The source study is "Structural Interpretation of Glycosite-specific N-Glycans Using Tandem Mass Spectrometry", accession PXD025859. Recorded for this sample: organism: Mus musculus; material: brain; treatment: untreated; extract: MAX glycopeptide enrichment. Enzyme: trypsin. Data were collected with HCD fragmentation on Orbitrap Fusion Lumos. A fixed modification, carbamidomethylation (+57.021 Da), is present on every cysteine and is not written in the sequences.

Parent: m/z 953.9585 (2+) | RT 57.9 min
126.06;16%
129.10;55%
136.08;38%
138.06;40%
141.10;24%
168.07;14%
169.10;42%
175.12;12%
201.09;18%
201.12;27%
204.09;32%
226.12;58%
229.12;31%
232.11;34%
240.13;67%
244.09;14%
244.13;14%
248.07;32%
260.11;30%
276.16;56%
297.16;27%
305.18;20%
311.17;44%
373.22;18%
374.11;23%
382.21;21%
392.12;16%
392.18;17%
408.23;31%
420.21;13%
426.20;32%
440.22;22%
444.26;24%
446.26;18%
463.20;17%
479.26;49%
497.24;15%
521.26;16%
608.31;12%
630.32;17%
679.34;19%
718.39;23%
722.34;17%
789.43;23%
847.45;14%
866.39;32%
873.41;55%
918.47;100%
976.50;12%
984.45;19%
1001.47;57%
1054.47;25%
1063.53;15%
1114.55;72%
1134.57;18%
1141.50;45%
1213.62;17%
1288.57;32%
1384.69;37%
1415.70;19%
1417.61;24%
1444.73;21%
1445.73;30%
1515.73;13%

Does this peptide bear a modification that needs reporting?
Yes; deamidation on Q14.

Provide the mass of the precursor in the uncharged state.
It is 1905.902 Da, since (m/z − 1.00728) × 2 gives that value.

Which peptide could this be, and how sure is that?
#1 EVYMGNVIQGGEGQ(deam)APTR (0.98)

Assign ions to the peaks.
175.12 y1+
373.22 y3+
444.26 y4+
630.32 y6+
873.41 y9+
1001.47 y10+
1114.55 y11+
1213.62 y12+
1384.69 y14+
1515.73 y15+
229.12 b2+
392.18 b3+
984.45 y10-NH3+
201.12 a2+
244.09 GGE internal
136.08 immonium Y

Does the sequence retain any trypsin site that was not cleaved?
None were missed.

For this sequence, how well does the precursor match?
m/z calculated: 953.9518. Resulting error: +7.0 ppm.